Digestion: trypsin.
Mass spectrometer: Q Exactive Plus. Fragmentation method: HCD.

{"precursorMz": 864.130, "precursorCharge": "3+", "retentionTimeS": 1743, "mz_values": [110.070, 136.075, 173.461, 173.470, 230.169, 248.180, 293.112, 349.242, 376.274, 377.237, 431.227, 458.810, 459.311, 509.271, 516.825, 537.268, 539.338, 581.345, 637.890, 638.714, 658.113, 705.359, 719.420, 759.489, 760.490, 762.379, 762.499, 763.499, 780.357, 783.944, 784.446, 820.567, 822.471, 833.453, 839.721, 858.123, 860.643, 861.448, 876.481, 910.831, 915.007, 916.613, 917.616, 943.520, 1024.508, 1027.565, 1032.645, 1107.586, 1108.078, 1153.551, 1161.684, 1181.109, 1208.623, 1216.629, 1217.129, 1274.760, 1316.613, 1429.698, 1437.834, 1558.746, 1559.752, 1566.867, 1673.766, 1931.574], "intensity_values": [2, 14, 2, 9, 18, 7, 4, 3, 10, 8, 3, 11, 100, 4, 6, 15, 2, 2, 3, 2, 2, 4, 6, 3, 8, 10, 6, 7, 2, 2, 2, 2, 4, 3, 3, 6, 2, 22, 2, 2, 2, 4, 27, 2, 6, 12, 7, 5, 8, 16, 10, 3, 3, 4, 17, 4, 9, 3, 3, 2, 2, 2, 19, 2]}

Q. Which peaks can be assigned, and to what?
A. 376.274 y1, 820.567 y3, 917.616 y4, 459.311 y4(2+), 1032.645 y5, 516.825 y5(2+), 1161.684 y6, 581.345 y6(2+), 1274.760 y7, 637.890 y7(2+), 1437.834 y8, 719.420 y8(2+), 1566.867 y9, 783.944 y9(2+), 915.007 y11(2+), 943.520 y12(2+), 1027.565 y14(2+), 1107.586 y15(2+), 377.237 b1, 537.268 b2, 705.359 b4, 762.379 b5, 861.448 b6, 1024.508 b7, 1153.551 b8, 1316.613 b9, 1429.698 b10, 1558.746 b11, 1673.766 b12, 349.242 a1, 509.271 a2, 833.453 a6, 858.123 precursor-H2O(3+), 293.112 int. YE, 136.075 imm. Y, 230.169 whole tag, 784.446 y9(2+) M+1, 1108.078 y15(2+) M+1, 1559.752 b11 M+1

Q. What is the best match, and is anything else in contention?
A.
1. [TMT6plex]-FC[Carbamidomethyl]PAGVYEYIEDPSK[TMT6plex]K[TMT6plex] | 99%

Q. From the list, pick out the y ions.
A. y1, y3, y4, y5, y6, y7, y8, y9, y11, y12, y14 and y15.